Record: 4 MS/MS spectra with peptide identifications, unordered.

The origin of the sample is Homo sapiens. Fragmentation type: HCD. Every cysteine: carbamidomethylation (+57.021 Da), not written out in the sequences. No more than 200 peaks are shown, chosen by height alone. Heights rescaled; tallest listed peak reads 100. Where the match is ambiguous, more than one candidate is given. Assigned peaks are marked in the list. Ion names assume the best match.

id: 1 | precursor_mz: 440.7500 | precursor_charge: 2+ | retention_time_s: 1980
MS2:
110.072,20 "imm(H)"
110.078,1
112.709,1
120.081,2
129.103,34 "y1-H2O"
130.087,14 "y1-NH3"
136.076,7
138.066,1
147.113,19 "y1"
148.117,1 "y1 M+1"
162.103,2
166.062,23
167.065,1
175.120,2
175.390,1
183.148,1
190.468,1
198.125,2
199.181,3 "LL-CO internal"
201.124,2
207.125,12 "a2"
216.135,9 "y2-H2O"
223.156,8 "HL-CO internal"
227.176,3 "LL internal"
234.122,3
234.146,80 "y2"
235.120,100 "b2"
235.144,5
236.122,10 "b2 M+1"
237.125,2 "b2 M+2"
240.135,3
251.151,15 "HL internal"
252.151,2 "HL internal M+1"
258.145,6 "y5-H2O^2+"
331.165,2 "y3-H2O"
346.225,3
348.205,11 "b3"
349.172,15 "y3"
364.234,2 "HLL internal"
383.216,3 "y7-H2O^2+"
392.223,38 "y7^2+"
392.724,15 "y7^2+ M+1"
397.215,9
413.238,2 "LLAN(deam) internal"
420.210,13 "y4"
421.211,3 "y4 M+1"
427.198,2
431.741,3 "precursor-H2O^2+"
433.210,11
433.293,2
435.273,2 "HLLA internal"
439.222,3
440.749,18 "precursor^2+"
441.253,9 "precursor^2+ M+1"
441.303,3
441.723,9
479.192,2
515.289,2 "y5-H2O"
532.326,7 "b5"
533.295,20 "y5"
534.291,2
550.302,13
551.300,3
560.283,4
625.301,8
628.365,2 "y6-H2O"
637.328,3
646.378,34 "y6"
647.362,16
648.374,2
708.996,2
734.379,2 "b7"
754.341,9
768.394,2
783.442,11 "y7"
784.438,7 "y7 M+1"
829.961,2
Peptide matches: {"PHLLAN(deam)SK": "very high, 99%"}
Chemical formula: C39H65N11O12

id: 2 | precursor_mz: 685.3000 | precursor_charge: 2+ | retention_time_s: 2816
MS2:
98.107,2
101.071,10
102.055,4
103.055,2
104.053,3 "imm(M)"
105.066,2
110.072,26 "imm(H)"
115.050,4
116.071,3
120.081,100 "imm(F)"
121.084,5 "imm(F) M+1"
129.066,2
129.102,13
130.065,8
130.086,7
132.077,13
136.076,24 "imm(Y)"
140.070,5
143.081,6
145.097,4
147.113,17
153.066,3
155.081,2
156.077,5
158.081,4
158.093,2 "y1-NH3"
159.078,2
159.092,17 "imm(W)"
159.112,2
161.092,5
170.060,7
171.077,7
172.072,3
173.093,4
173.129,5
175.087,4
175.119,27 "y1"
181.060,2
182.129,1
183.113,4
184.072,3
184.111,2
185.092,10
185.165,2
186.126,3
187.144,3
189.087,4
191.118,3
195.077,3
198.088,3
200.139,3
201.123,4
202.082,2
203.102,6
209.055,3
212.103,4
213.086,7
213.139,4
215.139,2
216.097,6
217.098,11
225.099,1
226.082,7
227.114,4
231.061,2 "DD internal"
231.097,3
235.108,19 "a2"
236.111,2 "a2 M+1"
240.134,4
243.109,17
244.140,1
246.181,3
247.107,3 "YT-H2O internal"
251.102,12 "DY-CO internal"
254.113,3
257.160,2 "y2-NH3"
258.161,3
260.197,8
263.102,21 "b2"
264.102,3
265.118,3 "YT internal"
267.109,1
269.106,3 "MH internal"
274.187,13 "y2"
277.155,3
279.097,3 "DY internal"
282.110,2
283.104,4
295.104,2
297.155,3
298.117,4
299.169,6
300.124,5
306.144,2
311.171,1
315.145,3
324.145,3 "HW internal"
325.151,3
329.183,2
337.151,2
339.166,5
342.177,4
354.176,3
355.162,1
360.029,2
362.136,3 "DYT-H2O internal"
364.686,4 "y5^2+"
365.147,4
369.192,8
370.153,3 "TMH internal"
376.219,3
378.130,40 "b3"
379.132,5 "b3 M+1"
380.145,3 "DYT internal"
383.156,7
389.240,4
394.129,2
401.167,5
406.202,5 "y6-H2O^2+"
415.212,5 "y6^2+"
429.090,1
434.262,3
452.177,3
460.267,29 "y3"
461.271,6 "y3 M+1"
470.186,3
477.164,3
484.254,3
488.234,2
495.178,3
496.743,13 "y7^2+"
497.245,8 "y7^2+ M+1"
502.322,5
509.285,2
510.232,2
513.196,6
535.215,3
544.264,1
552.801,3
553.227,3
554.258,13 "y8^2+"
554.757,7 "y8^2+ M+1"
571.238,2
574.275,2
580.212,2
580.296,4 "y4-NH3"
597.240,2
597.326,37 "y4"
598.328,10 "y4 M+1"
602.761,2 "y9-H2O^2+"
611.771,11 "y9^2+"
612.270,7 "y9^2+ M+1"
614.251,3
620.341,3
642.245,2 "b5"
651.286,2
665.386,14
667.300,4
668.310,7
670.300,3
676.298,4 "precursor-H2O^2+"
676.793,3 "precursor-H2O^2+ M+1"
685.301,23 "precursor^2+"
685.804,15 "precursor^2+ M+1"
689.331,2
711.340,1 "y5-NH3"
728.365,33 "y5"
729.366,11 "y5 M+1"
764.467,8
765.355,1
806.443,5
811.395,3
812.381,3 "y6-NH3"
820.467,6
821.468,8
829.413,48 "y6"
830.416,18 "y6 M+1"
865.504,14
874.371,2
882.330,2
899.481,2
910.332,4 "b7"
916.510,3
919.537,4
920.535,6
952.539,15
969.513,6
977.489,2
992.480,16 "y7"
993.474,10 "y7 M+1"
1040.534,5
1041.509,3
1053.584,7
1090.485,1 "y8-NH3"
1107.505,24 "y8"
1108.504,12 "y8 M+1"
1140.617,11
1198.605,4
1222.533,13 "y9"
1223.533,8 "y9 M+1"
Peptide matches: {"FDDYTMHWVR": "high, 90%"}
Chemical formula: C63H84N16O17S

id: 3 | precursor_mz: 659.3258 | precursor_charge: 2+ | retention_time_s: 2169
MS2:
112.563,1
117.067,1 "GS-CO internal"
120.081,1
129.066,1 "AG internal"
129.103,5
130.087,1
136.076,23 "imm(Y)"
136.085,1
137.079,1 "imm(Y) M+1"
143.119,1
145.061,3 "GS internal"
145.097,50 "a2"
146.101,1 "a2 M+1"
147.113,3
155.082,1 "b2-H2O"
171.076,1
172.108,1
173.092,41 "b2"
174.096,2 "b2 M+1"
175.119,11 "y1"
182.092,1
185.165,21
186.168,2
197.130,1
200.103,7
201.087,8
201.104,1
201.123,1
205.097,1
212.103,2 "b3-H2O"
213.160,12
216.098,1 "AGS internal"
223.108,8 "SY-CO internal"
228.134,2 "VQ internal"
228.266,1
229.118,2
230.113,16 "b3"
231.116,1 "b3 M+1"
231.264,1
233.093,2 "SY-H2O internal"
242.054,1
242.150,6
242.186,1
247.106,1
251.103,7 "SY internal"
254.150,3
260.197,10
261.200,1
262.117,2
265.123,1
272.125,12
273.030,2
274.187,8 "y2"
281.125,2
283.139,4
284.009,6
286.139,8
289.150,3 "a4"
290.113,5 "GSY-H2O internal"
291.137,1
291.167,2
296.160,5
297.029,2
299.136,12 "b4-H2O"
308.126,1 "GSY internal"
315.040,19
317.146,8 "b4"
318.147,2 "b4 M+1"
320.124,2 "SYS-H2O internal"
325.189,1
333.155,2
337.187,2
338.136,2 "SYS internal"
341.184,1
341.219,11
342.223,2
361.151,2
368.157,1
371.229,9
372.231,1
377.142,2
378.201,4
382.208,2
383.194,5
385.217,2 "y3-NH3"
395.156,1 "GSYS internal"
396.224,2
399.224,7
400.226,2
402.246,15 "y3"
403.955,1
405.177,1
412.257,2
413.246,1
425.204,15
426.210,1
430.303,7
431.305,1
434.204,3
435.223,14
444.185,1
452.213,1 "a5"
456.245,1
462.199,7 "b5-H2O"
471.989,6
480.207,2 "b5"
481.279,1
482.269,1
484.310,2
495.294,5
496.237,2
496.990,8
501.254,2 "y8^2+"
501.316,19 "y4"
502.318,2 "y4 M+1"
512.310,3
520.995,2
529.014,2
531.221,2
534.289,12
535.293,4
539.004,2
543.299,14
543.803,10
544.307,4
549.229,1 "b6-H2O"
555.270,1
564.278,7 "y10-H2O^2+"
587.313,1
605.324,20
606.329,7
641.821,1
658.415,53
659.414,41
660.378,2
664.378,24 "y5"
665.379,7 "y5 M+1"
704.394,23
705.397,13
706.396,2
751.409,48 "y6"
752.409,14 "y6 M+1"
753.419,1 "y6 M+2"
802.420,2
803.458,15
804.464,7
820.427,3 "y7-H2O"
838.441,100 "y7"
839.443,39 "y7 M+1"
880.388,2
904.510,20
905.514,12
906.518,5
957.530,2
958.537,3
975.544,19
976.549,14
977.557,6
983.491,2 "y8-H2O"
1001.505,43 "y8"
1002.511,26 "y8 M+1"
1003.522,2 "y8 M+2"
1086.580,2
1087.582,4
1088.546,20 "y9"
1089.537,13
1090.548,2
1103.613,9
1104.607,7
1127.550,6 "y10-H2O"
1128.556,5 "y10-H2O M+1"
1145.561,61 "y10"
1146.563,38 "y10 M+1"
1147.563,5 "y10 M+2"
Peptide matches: {"TAGSYSSYVQVR": "very high, 99%"}
Chemical formula: C57H88N16O20

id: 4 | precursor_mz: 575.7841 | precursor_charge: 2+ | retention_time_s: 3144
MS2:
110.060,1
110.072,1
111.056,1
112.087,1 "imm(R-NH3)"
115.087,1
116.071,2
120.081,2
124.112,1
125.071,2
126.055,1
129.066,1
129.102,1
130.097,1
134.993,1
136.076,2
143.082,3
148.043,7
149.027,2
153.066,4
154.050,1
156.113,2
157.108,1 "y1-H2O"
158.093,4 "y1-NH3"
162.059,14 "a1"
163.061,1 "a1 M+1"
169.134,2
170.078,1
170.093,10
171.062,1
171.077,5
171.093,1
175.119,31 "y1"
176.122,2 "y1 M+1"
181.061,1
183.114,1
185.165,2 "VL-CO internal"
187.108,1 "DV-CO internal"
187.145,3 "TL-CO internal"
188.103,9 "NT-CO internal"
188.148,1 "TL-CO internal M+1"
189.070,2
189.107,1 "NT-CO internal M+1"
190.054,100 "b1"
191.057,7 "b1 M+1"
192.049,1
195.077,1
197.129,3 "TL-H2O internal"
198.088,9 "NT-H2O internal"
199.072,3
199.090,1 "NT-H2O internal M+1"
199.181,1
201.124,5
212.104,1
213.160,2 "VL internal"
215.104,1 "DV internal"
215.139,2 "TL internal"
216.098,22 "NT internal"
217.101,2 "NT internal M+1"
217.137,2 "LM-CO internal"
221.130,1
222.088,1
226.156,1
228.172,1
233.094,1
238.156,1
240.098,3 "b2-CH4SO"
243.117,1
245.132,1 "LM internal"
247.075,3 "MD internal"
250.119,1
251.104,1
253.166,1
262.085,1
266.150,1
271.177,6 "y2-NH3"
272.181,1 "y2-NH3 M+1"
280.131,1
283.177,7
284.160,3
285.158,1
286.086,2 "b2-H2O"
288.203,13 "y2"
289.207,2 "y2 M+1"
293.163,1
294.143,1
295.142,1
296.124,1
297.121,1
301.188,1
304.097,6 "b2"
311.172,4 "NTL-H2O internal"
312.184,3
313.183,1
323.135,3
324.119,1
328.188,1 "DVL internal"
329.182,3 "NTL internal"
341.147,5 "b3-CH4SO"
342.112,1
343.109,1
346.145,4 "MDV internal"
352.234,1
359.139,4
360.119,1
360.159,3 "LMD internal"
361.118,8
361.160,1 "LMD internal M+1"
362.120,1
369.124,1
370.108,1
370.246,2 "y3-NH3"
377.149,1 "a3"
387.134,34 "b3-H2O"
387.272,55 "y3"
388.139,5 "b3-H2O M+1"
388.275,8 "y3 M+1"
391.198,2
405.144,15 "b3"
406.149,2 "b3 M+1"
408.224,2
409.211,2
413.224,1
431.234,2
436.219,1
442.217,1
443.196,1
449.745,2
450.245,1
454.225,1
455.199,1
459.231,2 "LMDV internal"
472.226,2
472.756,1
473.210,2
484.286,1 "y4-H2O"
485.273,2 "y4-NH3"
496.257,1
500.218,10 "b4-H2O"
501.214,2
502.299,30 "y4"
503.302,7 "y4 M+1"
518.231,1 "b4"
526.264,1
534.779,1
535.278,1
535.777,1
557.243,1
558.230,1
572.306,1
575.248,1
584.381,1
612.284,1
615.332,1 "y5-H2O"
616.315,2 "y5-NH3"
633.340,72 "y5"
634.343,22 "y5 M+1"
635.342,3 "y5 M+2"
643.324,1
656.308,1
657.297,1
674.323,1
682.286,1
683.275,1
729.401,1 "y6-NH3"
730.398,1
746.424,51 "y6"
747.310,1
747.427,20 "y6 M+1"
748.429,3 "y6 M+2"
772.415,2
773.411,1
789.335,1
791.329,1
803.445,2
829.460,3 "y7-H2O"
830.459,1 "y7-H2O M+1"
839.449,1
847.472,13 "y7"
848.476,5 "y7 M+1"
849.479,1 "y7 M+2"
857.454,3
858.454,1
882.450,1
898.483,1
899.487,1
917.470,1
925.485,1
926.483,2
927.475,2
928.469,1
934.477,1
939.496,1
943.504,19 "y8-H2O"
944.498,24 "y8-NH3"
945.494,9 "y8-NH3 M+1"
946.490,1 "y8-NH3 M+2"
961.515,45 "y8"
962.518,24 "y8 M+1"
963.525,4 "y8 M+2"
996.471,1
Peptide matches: {"(ac)-M(ox)NTLMDVLR": "very high, 99%"}
Chemical formula: C47H83N13O16S2